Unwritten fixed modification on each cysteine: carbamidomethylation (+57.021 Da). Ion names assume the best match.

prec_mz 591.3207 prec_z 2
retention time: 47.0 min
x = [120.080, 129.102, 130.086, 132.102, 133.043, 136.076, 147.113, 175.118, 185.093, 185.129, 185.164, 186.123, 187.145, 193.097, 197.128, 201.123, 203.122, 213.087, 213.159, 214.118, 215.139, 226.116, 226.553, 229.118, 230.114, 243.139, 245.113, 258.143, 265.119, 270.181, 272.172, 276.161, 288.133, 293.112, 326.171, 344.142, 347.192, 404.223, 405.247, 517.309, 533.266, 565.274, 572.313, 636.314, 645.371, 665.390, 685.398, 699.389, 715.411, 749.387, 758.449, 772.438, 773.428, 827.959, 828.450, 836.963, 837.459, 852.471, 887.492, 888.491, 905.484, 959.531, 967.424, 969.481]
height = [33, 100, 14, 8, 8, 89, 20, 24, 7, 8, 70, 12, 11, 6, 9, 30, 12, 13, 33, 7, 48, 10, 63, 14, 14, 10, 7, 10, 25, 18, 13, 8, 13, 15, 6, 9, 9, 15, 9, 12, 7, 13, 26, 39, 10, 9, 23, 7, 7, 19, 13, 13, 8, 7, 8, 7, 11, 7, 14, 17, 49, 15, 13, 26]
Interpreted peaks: 175.118 y1 +R | 276.161 y2 +T | 565.274 y5 +AAM[Oxidation] | 636.314 y6 +A | 749.387 y7 +I | 969.481 y9 +GY | 213.159 b2 +LV | 270.181 b3 +G | 572.313 y6-CH4SO | 685.398 y7-CH4SO | 905.484 y9-CH4SO | 185.164 a2 | 214.118 AAA internal | 136.076 imm Y
Proposed peptide: LVGYIAAAM[Oxidation]TR, probability 0.99
Chemical formula: C52H88N14O15S | Theoretical neutral mass: 1180.6274 Da | Mass error: -0.5 ppm | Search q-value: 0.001 | Protein: ABC-type transport system, periplasmic component/surface lipoprotein (Ferpe_0004, H9U9H4) | Species: Fervidobacterium pennivorans | Observed mass: 1180.627 Da | Specificity: one end was not made by the enzyme

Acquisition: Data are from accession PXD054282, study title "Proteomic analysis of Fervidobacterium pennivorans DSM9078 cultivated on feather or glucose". The specimen is from Fervidobacterium pennivorans DSM 9078. Experimental condition: strain: DSM 9078; genome: CP003260. Protease used: trypsin. Recorded on Orbitrap Exploris 480.